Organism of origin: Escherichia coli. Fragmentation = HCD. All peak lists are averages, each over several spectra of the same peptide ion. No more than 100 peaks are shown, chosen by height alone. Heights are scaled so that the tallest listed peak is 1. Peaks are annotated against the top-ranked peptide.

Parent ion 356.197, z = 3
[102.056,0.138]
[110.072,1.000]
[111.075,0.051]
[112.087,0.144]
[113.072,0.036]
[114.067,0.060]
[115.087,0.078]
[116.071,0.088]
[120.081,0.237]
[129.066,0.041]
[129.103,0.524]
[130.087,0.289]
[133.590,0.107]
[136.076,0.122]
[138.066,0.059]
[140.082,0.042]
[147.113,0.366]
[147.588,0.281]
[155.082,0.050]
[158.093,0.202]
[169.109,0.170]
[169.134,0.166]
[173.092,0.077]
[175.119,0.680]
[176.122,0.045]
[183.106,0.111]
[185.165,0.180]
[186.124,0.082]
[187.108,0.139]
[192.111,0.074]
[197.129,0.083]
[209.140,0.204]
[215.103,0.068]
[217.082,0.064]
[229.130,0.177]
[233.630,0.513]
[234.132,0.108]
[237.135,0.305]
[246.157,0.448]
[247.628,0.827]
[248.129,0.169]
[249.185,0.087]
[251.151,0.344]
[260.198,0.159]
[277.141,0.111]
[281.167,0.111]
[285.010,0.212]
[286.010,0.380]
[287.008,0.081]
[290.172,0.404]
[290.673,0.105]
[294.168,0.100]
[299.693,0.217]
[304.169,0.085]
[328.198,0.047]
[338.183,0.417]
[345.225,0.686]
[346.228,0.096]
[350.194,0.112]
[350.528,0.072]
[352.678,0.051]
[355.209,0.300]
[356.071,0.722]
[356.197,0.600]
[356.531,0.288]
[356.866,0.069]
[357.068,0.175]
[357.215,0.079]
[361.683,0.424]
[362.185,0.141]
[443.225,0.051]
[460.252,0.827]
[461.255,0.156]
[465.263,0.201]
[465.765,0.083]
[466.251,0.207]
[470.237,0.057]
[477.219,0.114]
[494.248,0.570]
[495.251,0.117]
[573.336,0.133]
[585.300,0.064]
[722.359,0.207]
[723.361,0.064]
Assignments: 175.119 is y1 +R, 246.157 is y2 +A, 345.225 is y3 +V, 460.252 is y4 +D, 573.336 is y5 +I, 465.263 is y8++ +RAE, 294.168 is b2 +HR, 147.588 is b2++, 183.106 is b3++ +A, 494.248 is b4 +E, 247.628 is b4++, 304.169 is b5++ +I, 722.359 is b6 +D, 361.683 is b6++, 158.093 is y1-NH3, 229.130 is y2-NH3, 328.198 is y3-NH3, 443.225 is y4-NH3, 277.141 is b2-NH3, 477.219 is b4-NH3, 352.678 is b6-H2O++, 466.251 is a4, 350.194 is precursor-H2O+++, 356.197 is precursor+++, 187.108 is int DV-CO, 215.103 is int DV, 102.056 is immonium E, 110.072 is immonium H, 112.087 is immonium R-NH3, 111.075 is immonium H M+1, 176.122 is y1 M+1, 248.129 is b4++ M+1, 346.228 is y3 M+1, 350.528 is precursor-H2O+++ M+1, 356.531 is precursor+++ M+1, 356.866 is precursor+++ M+2, 362.185 is b6++ M+1, 461.255 is y4 M+1, 465.765 is y8++ M+1, 495.251 is b4 M+1, 723.361 is b6 M+1
Proposed sequence: HRAEIDVAR (0.99)
Chemical formula: C44H75N17O14; Matched intensity: 56%; Protein match: 7-cyano-7-deazaguanine synthase (queC, P77756); Species: Escherichia coli; Residues whose order the peaks leave open: none